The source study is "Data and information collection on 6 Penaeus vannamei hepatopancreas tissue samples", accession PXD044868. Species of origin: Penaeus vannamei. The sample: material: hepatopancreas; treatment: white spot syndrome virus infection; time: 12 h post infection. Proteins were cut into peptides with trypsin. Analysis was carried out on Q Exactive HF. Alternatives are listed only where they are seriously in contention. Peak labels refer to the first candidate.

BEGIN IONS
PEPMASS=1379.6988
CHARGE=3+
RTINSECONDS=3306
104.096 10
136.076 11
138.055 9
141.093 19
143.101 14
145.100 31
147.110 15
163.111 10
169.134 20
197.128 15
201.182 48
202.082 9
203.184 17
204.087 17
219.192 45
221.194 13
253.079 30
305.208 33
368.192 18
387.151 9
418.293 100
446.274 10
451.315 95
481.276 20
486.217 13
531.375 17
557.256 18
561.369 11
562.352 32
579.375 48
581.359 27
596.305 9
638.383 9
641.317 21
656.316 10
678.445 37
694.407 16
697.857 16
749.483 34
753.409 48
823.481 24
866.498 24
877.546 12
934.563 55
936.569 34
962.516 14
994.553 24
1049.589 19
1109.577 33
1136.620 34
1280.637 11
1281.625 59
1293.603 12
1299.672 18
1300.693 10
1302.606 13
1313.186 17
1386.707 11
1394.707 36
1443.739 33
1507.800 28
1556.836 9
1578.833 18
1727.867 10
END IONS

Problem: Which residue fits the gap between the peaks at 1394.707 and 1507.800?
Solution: Peak-to-peak difference 113.093; matches leucine or isoleucine (L/I), residue mass 113.084.

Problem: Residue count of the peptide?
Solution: Residue count: 35.

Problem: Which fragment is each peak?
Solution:
136.076  imm. Y
169.134  internal-PV-CO
197.128  internal-PV
202.082  internal-NS
368.192  internal-PVGN
418.293  b1+
451.315  y1+
481.276  internal-PVGNL
561.369  y2-H2O+
562.352  y2-NH3+
579.375  y2+
581.359  b2+
638.383  b3+
678.445  y3+
749.483  y4+
753.409  b4+
866.498  b5+
877.546  y6+
934.563  y7+
962.516  y17++
994.553  b6+
1049.589  y8+
1109.577  b7+
1136.620  y9+
1281.625  b9+
1299.672  y10+
1386.707  y11+
1394.707  b10+
1443.739  y12+
1507.800  b11+
1556.836  y13+
1578.833  b12+
1727.867  y15+

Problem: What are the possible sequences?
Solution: [+304.2054]-IYGDIQDGDLLATANSFDPVGNLGSYSDGGAAVQK[+304.2054]
Conf.: near certain, 99%

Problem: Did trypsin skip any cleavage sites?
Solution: No missed sites.

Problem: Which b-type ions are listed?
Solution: b1, b2, b3, b4, b5, b6, b7, b9, b10, b11 and b12.